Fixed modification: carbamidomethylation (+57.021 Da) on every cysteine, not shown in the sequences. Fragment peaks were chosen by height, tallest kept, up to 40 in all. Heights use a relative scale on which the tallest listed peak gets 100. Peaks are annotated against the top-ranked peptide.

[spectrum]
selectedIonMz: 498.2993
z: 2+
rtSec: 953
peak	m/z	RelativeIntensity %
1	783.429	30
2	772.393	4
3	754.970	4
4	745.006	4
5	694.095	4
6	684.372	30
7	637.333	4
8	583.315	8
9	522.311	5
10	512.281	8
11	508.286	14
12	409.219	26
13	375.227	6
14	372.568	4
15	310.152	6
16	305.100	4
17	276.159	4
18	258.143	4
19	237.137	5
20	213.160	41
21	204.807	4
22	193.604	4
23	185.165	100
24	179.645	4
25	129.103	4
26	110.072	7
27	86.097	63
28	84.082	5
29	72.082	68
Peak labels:
imm V: 72.082
imm K-NH3: 84.082
imm L/I: 86.097
imm H: 110.072
y1-H2O: 129.103
a2: 185.165
b2: 213.160
int. HV: 237.137
y2-H2O: 258.143
y2: 276.159
int. TAH: 310.152
y3: 375.227
int. VTAH: 409.219
y4: 512.281
y5: 583.315
y6: 684.372
y7: 783.429
First choice: VLVTAHVEK
Conf.: 99%
Theoretical neutral mass: 994.5811 Da
Mass error: +2.9 ppm
Matched intensity: 88%
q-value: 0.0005
Protein's organism: Sordaria macrospora
Measured neutral mass: 994.584 Da
Residues the ladder does not order: V1-L2, E8-K9

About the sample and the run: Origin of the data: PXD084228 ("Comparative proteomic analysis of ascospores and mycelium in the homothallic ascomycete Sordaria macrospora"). Species: Sordaria macrospora. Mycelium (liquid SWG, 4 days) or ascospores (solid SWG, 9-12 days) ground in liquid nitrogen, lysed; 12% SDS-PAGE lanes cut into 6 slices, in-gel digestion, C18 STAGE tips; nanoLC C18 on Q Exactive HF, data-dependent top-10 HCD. Experimental condition: genotype: wild type; medium: SWG medium. The digesting enzyme was trypsin. Instrument: Q Exactive HF; fragmentation: HCD.